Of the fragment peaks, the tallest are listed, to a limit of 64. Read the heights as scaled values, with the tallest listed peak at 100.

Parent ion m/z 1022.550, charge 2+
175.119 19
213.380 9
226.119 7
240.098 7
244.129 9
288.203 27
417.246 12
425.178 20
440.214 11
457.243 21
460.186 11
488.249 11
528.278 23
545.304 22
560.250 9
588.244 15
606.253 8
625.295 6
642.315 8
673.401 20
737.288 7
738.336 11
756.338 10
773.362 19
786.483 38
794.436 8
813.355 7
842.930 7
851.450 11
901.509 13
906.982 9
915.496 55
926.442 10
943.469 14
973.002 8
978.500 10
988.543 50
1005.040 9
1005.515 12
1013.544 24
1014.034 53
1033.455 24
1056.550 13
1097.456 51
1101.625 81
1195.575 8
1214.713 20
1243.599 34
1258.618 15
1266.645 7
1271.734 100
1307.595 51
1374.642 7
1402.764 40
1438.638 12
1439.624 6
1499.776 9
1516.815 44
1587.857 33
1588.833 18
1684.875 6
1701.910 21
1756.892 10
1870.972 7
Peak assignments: y1 = 175.119, int DK = 244.129, y2 = 288.203, y3 = 417.246, b4-NH3 = 440.214, b4 = 457.243, b5 = 528.278, y4 = 545.304, b6-NH3 = 625.295, b6 = 642.315, y5 = 673.401, b7-NH3 = 756.338, b7 = 773.362, y6 = 786.483, y14²⁺ = 794.436, b8-NH3 = 813.355, y15-NH3²⁺ = 842.930, y15²⁺ = 851.450, y7 = 901.509, y16-NH3²⁺ = 906.982, y16²⁺ = 915.496, b9-NH3 = 926.442, b9 = 943.469, y17²⁺ = 973.002, y8 = 988.543, p-H2O²⁺ = 1013.544, p-NH3²⁺ = 1014.034, b10 = 1056.550, y9 = 1101.625, y10 = 1214.713, b12 = 1258.618, y11 = 1271.734, y12 = 1402.764, b14 = 1499.776, y13 = 1516.815, y14 = 1587.857, y15-NH3 = 1684.875, y15 = 1701.910, b16 = 1756.892
Proposed peptide: VDKNANMGLISDIKQELR
Confidence: tentative
Competing matches: VDKNANMGIISDIKQELR - tentative
I/L variants: identical fragment masses.
Neutral mass: 2043.085 Da

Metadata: The sample comes from Maribacter sp. MAR_2009_72. The sample: strain: MAR_2009_72 (DSM 29384); material: cells; medium: HaHa_100V with 0.3 g/L casamino acids; treatment: galactose; dose: 2 g/L; time: harvest at OD600 0.25. Digestion was done with trypsin. The instrument was Q Exactive HF, and the fragmentation method was HCD.